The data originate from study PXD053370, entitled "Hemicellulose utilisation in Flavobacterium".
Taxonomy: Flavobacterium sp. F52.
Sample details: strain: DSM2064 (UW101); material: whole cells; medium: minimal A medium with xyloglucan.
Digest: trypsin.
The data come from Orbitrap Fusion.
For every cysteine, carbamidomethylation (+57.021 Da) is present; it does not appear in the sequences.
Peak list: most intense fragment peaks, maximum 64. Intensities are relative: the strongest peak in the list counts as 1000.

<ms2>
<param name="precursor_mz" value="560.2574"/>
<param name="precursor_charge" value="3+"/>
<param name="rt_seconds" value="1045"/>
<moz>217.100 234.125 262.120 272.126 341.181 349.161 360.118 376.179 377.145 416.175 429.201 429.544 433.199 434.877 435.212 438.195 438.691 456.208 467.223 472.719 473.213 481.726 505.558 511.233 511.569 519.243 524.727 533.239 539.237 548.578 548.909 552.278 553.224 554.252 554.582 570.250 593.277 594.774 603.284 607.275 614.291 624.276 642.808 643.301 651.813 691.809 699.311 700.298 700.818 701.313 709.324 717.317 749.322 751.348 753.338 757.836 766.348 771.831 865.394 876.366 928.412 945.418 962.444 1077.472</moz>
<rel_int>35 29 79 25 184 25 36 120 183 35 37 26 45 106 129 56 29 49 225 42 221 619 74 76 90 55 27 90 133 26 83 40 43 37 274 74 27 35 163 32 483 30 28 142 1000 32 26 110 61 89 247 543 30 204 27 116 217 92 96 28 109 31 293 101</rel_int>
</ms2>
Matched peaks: y3 = 467.22 | y4 = 614.29 | y5 = 751.35 | y5++ = 376.18 | y6 = 865.39 | y6++ = 433.20 | y7 = 962.44 | y7++ = 481.73 | y8 = 1077.47 | y8++ = 539.24 | y9++ = 603.28 | y10++ = 651.81 | y10+++ = 434.88 | y11++ = 709.32 | y12++ = 766.35 | y12+++ = 511.23 | b2 = 262.12 | b3 = 377.15 | b6 = 717.32 | b8 = 928.41 | b9++ = 533.24 | y7-NH3 = 945.42 | y7-H2O++ = 472.72 | y7-NH3++ = 473.21 | y9-NH3++ = 594.77 | y10-H2O++ = 642.81 | y10-NH3++ = 643.30 | y11-NH3++ = 700.82 | y12-NH3++ = 757.84 | b3-NH3 = 360.12 | b6-H2O = 699.31 | b6-NH3 = 700.30 | b9-NH3++ = 524.73 | a2 = 234.13 | p-H2O+++ = 554.25 | p-NH3+++ = 554.58 | internal-DPK = 341.18 | internal-PNH = 349.16 | internal-DPKD = 456.21 | internal-PKDPN = 552.28 | y10+++ M+1 = 435.21 | y12+++ M+1 = 511.57
Suggested sequence: FNDPKDPNHFYER
How sure: 99%
Not ruled out: none close
Mods: none | Monoisotopic mass: 1677.7536 Da | Mass error: -1.9 ppm | Intensity explained: 87% | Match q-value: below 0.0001 | Measured neutral mass: 1677.750 Da